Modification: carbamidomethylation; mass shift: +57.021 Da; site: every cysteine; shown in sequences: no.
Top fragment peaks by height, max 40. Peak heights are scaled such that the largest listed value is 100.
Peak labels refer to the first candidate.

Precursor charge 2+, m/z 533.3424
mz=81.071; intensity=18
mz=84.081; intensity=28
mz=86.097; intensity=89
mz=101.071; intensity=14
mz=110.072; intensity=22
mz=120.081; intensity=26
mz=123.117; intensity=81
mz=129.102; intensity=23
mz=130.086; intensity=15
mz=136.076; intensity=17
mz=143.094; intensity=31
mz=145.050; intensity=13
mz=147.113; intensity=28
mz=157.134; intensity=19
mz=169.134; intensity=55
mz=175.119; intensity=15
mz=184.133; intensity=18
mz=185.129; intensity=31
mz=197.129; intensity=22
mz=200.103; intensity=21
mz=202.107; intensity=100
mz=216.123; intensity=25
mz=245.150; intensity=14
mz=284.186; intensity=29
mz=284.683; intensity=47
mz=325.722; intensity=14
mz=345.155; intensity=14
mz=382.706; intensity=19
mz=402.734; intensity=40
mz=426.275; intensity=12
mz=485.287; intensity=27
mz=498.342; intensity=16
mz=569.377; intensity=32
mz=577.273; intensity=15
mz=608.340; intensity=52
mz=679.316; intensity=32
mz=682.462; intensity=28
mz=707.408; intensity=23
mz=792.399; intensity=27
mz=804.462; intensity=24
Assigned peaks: 175.119 is y(1), 498.342 is y(4), 569.377 is y(5), 682.462 is y(6), 185.129 is b(2), 157.134 is a(2), 86.097 is imm(L/I), 101.071 is imm(Q)
Candidate sequences:
* LAAQIAPIIR 99%
Calculated monoisotopic mass: 1064.6706 Da; Precursor error: -0.3 ppm; Matched intensity: 21%; Protein match: 50S ribosomal protein L13 (Esi_0076_0090, D8LST0); Organism: Ectocarpus siliculosus; Measured neutral mass: 1064.670 Da

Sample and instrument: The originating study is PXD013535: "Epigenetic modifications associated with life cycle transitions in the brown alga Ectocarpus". The sample was prepared from Ectocarpus siliculosus. Sample details: strain: Ec32; material: histones from isolated nuclei; extract: acid-extracted histones, SDS-PAGE gel band, protease digest. The digesting enzyme was trypsin. The spectra come from Q Exactive HF-X, and fragmentation was by HCD.